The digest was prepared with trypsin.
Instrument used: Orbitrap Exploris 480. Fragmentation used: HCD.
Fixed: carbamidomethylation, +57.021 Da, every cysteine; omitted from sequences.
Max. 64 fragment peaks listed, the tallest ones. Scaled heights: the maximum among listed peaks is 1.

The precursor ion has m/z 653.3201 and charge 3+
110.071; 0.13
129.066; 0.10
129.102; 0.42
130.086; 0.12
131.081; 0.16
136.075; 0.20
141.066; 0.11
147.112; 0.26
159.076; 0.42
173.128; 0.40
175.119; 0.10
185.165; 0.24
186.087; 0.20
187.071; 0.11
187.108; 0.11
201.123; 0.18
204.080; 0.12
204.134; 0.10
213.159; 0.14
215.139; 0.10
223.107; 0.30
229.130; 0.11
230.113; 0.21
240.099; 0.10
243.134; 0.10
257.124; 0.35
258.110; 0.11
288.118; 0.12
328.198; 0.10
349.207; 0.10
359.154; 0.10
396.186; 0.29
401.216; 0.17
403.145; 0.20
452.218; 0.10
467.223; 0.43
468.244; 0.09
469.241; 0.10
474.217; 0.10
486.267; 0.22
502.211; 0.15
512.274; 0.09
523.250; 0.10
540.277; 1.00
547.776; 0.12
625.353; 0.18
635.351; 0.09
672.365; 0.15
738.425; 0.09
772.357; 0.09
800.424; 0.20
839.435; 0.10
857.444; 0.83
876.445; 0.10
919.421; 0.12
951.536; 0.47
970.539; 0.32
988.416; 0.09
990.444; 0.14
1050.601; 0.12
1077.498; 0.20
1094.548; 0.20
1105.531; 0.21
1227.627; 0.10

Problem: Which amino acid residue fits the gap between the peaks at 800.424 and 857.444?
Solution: gap=57.020; residue=glycine (G); residue mass=57.021

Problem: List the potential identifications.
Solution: TGEDVTQEQLGGASVHTTK, very strong

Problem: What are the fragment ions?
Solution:
H immonium 110.071
y1-18 129.102
y1-17 130.086
a2 131.081
b2-18 141.066
y1 147.112
b2 159.076
internal GGA 186.087
b3 288.118
y3 349.207
internal TQE 359.154
b4 403.145
y4-17 469.241
a5 474.217
y4 486.267
b5 502.211
y6 672.365
y8 800.424
y9-18 839.435
y9 857.444
b9 988.416
y12 1227.627

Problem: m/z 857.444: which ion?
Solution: The peak at m/z 857.444 is y9: the last 9 residues (GGASVHTTK), charge 1+.

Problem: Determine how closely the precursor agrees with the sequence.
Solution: Expected m/z 653.3202; deviation -0.2 ppm.

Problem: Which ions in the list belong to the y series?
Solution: y1, y3, y4, y6, y8, y9 and y12.

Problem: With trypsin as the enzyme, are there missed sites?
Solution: Count: 0.